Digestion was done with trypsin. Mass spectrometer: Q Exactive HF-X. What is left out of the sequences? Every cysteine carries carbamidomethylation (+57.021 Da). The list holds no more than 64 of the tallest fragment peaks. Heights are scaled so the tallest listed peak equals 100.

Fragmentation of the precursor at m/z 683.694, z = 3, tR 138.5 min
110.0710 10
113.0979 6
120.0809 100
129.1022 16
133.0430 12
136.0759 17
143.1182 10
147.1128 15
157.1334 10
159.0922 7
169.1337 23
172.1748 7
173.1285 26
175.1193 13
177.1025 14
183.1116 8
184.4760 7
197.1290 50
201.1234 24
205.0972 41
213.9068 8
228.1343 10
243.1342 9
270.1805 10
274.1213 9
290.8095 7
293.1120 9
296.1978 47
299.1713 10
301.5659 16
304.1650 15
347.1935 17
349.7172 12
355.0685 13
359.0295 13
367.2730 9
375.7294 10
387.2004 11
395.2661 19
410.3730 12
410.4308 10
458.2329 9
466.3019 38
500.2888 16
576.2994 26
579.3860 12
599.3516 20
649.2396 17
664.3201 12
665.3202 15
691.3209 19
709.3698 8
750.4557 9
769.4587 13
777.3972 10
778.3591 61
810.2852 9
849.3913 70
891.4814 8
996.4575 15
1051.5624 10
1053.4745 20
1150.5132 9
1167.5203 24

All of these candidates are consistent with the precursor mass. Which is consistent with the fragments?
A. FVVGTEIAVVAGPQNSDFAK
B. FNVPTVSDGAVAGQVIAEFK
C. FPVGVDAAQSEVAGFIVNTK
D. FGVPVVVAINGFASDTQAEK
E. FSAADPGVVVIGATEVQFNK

FGVPVVVAINGFASDTQAEK (D). b and y ion matches: 2 for A, 3 for B, 2 for C, 14 for D and 1 for E.

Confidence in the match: 0.99
Peak labels: F immonium (120.08) | y8 (849.39) | y7 (778.36) | internal-VP (197.13) | internal-VPV (296.20) | b2 (205.10) | internal-PVVVA (466.30) | y5 (576.30) | y11 (1167.52) | internal-VP-28 (169.13) | y10 (1053.47) | b6 (599.35) | internal-VPVV (395.27) | y6 (691.32) | y3 (347.19) | b5 (500.29) | y1-18 (129.10) | b3 (304.17) | y1 (147.11) | y9 (996.46) | a2 (177.10) | b8 (769.46) | internal-PVVVAI (579.39) | internal-VVA (270.18) | internal-IN (228.13) | internal-AIN (299.17) | y11-17 (1150.51) | y4-17 (458.23)